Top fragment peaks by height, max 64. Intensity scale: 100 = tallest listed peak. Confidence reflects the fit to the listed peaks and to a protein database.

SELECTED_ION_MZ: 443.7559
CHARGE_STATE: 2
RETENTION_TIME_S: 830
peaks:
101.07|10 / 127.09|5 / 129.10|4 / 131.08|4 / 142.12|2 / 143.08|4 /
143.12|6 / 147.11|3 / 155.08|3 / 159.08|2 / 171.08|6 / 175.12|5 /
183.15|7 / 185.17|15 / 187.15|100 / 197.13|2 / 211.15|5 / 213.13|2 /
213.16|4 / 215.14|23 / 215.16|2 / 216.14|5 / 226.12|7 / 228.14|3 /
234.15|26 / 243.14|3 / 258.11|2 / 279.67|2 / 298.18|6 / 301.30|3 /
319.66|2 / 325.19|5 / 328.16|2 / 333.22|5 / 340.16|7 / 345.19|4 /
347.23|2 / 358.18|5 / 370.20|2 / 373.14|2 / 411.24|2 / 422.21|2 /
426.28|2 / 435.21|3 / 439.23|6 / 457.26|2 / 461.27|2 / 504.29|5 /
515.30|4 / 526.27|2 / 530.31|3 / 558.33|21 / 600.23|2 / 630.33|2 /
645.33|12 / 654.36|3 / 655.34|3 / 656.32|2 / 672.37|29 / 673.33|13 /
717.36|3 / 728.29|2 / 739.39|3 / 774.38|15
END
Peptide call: TINPQVSK
How sure: 99%
Other possibilities: n/a
PTMs: none | Chemical formula: C38H67N11O13 | Backbone bonds with an ion: 6 of 7 | Source protein: Mammaglobin-A (SCGB2A2, Q13296) | Position in protein: 32-39 | Precursor neutral mass: 885.497 Da | Order taken from the database: T1-I2
Fragment assignments: a2 (187.15), y6 (672.37), y2 (234.15), b2 (215.14), y5 (558.33), imm Q (101.07), internal-PQ (226.12), internal-NPQ (340.16), internal-NPQV (439.23), y2-H2O (216.14), internal-INP (325.19), y3 (333.22), y1-H2O (129.10), y1 (147.11), internal-IN (228.14), y6-H2O (654.36), y5^2 (279.67), y4 (461.27), b2-H2O (197.13)

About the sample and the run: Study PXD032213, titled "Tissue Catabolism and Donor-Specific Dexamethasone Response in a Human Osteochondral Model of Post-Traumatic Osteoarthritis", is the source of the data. Biological source: Homo sapiens. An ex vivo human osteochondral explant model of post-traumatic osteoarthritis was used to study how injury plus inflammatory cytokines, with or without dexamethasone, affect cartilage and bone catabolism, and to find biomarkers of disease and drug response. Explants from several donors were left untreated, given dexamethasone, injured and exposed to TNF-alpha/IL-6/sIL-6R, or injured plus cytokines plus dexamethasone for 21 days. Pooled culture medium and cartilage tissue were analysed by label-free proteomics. Sample details: material: explant culture medium; clinical group: normal (Collins grade 0-1); treatment: mechanical injury + TNF-alpha/IL-6/sIL-6R; dose: 60% strain impact; 25 ng/mL TNF-alpha + 50 ng/mL IL-6 + 250 ng/mL sIL-6R; time: pooled medium days 3-21; medium: low-glucose phenol red-free DMEM. The proteins had been digested by trypsin. Data were collected with HCD fragmentation on Q Exactive HF-X.